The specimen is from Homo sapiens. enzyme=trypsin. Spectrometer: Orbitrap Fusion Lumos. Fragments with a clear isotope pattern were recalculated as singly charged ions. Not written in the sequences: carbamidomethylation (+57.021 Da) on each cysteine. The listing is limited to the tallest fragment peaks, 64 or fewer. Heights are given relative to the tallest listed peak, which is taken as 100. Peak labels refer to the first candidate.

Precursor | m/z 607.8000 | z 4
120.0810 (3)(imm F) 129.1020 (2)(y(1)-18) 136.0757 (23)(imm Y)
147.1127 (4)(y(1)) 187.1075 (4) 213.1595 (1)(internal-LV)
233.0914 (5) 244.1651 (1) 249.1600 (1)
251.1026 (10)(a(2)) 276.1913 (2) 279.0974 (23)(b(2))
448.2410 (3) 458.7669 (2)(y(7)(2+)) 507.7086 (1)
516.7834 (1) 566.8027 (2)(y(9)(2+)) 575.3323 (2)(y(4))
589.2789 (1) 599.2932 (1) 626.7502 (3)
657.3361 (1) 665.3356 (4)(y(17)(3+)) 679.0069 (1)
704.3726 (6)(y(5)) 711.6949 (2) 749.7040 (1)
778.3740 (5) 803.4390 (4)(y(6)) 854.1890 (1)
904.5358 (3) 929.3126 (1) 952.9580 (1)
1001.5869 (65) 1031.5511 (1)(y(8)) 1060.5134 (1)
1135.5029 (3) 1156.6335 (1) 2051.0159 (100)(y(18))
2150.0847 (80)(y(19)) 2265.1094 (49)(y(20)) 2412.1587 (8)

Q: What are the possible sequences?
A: YDVGGGERFDSLTDLVEHYKK
Conf.: 0.99

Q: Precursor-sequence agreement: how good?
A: Calc. m/z 607.7999, error +0.1 ppm.